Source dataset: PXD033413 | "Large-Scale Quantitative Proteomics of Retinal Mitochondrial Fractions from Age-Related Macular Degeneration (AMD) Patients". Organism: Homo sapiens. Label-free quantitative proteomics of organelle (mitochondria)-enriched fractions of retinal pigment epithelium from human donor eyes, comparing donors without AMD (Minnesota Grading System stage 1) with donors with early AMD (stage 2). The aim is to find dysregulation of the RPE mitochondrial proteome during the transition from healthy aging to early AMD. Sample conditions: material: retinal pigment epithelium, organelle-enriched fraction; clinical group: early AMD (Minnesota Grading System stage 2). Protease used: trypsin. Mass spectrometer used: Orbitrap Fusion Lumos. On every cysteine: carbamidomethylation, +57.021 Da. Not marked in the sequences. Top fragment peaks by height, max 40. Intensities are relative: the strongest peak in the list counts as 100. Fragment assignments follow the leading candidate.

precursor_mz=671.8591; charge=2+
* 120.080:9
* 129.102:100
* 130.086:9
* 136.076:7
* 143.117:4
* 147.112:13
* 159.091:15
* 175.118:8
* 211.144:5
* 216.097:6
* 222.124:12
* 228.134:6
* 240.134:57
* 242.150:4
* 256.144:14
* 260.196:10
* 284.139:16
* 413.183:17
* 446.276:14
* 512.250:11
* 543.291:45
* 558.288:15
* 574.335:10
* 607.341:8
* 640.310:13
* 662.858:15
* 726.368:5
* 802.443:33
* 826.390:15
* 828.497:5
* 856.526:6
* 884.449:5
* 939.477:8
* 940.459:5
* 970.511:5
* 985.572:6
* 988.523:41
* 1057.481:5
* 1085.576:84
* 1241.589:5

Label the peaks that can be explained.
y1 +K at 147.112 | y2 +L at 260.196 | y3 +W at 446.276 | y4 +Q at 574.335 | y6 +EV at 802.443 | y7 +W at 988.523 | y8 +P at 1085.576 | y8++ at 543.291 | y9++ +K at 607.341 | y1-H2O at 129.102 | y1-NH3 at 130.086 | y7-H2O at 970.511 | b2-H2O at 240.134 | precursor-H2O++ at 662.858 | int VQ at 228.134 | int PW-CO at 256.144 | int PW at 284.139 | int PWE at 413.183 | int PWEV at 512.250 | int PWEVQ at 640.310 | int PWEVQW at 826.390 | Imm-W at 159.091

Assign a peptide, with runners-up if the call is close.
1. EKPWEVQWLK: very strong

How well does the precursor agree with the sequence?
Compared with the calculated m/z (671.8613), the error amounts to -3.3 ppm.

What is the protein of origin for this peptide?
Aryl-hydrocarbon-interacting protein-like 1 (AIPL1, Q9NZN9), residues 215 to 224.